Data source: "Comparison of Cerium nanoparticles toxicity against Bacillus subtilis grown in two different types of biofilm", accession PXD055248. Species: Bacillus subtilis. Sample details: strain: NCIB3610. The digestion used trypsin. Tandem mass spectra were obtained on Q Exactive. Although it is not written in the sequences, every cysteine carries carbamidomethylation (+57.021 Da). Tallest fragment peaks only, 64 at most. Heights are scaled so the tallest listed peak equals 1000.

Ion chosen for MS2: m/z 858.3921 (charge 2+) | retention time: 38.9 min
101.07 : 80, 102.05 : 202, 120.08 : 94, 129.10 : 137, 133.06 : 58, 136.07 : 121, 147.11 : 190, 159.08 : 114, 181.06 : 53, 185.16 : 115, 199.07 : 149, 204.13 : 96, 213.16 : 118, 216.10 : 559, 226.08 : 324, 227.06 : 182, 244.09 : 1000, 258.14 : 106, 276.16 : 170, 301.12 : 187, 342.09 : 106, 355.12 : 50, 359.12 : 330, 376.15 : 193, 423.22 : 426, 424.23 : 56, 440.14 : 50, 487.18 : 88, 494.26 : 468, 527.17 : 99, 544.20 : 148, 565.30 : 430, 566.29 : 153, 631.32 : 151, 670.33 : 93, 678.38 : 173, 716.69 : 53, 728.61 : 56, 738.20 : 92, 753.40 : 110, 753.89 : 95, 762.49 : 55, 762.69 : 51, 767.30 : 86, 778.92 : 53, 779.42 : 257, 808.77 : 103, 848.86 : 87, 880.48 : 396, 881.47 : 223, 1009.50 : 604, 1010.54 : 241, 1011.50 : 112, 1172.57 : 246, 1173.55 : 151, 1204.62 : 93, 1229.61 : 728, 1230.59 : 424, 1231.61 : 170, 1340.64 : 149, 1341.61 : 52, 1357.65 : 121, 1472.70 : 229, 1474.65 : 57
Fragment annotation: y1+ = 147.11, y2+ = 276.16, y3+ = 423.22, y4+ = 494.26, y5+ = 565.30, y6+ = 678.38, y7+ = 779.42, y8+ = 880.48, y9+ = 1009.50, y10+ = 1172.57, y11+ = 1229.61, y12+ = 1357.65, y13+ = 1472.70, b2+ = 244.09, b3+ = 359.12, b4+ = 487.18, b5+ = 544.20, y1-H2O+ = 129.10, y2-H2O+ = 258.14, y12-NH3+ = 1340.64, y12-H2O++ = 670.33, b2-H2O+ = 226.08, b2-NH3+ = 227.06, b3-NH3+ = 342.09, b5-NH3+ = 527.17, a2+ = 216.10, Q immonium = 101.07, E immonium = 102.05, F immonium = 120.08, Y immonium = 136.07
Possible sequences:
1. NEDQGYETTLAAFEK, high
Modifications: none
Chemical formula: C74H110N18O29
Calculated monoisotopic mass: 1714.7686 Da
Precursor error: +0.6 ppm
Matched intensity: 68%
Bonds covered: 13 of 14
Protein match: Glyoxal reductase (yvgN, O32210)
Species: Bacillus subtilis
Specificity: one end was not made by the enzyme